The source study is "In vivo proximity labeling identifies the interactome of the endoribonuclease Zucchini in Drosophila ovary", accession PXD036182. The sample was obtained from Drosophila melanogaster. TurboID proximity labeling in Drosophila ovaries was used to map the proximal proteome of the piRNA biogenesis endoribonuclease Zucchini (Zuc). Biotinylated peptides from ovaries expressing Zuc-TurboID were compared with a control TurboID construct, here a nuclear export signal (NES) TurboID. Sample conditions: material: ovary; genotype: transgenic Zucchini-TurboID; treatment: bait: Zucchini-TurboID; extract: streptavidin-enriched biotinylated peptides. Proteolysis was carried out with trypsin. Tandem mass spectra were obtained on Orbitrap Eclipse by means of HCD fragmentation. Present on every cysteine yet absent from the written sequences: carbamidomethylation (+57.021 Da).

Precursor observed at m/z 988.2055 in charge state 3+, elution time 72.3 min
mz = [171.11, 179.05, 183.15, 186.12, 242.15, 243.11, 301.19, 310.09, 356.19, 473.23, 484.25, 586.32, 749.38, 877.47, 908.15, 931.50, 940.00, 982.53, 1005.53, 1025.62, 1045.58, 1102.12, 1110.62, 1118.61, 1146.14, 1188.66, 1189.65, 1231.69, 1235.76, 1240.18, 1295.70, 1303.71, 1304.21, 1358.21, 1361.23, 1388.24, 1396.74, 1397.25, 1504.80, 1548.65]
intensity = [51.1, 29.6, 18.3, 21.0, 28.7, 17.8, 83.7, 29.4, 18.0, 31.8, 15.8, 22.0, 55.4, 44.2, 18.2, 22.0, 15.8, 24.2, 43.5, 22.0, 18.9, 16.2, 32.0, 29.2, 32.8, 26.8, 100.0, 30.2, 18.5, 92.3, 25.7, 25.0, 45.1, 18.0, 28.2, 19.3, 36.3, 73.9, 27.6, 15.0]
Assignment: AVANQTSATFLRVVGSELIQKYLGDGPK (99%)
PTMs: none
Chemical formula: C132H216N36O41
Calculated mass: 2961.5924 Da
Share of listed intensity explained: 77%
Backbone bonds with an ion: 15 of 27
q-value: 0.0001
Organism: Drosophila melanogaster
Measured neutral mass: 2961.595 Da
Explained peaks: 171.11 is b2 | 242.15 is b3 | 243.11 is int(NQ) | 301.19 is y3 | 356.19 is b4 | 473.23 is y5 | 484.25 is b5 | 586.32 is y6 | 749.38 is y7 | 877.47 is y8 | 931.50 is y26 3+ | 982.53 is parent-NH3 3+ | 1005.53 is y9 | 1102.12 is y20-NH3 2+ | 1110.62 is y20 2+ | 1118.61 is y10 | 1146.14 is y21 2+ | 1189.65 is y22 2+ | 1240.18 is y23 2+ | 1295.70 is y24-NH3 2+ | 1304.21 is y24 2+ | 1361.23 is y25 2+ | 1388.24 is y26-NH3 2+ | 1396.74 is y26 2+ | 1397.25 is y26 2+ 13C | 1504.80 is y14